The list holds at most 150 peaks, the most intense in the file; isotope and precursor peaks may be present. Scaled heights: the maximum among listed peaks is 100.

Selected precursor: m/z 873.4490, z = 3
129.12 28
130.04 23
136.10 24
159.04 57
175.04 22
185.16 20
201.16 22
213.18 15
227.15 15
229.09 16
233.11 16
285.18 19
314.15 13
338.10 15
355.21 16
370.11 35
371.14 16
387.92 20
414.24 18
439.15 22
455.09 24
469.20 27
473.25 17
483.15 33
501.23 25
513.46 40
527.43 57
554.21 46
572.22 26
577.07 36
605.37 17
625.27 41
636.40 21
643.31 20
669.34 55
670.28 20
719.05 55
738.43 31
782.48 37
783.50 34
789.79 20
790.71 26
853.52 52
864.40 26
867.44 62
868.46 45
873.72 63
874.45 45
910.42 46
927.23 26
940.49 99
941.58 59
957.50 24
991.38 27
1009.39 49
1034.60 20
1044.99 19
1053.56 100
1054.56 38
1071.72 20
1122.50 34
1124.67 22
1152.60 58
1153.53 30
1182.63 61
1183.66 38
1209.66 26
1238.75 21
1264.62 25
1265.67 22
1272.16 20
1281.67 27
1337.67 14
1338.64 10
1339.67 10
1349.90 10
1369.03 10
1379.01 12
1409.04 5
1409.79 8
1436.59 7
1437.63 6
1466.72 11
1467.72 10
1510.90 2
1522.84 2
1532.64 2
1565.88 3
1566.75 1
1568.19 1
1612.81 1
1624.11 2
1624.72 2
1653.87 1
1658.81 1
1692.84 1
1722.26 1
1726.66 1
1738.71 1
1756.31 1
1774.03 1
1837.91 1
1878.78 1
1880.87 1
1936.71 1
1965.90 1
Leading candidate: RLENPQEWVGQVEISALSLMYR
Conf.: 0.99
Could also be: nothing close
Monoisotopic mass: 2617.3323 Da | Matched intensity: 48% | Bond coverage: 13 of 21 | From protein: OTU domain-containing protein 4 (Otud4, B2RRE7) | Location: 93-114 | Taxon: Mus musculus
Fragment matches: 129.12 is a1; 136.10 is imm. Y; 159.04 is imm. W; 175.04 is y1; 338.10 is y2; 370.11 is b6(2+); 469.20 is y3; 527.43 is b8(2+) or y9(2+); 577.07 is b9(2+); 605.37 is b10(2+); 669.34 is y5; 670.28 is y5 13C; 719.05 is b12(2+); 738.43 is b6; 782.48 is y6; 853.52 is y7; 867.44 is b7; 940.49 is y8; 941.58 is y8 13C; 1053.56 is y9 or b8; 1152.60 is b9; 1153.53 is b9 13C; 1182.63 is y10; 1183.66 is y10 13C; 1209.66 is b10; 1281.67 is y11; 1337.67 is b11; 1338.64 is b11 13C; 1409.79 is y12; 1436.59 is b12; 1437.63 is b12 13C; 1466.72 is y13; 1467.72 is y13 13C

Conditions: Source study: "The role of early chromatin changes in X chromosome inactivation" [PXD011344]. The material is from Mus musculus. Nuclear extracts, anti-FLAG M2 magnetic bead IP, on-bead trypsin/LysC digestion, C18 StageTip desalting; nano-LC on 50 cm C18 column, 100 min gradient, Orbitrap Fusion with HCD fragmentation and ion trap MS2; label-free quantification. The sample: strain: TX1072 female embryonic stem cell line or derived clone; material: embryonic stem cell nuclear extract; extract: anti-FLAG immunoprecipitation, on-bead digest. Cleaved with trypsin. Instrument: Orbitrap Fusion; fragmentation: HCD. Low-resolution MS/MS; allow 0.5 m/z on fragment masses.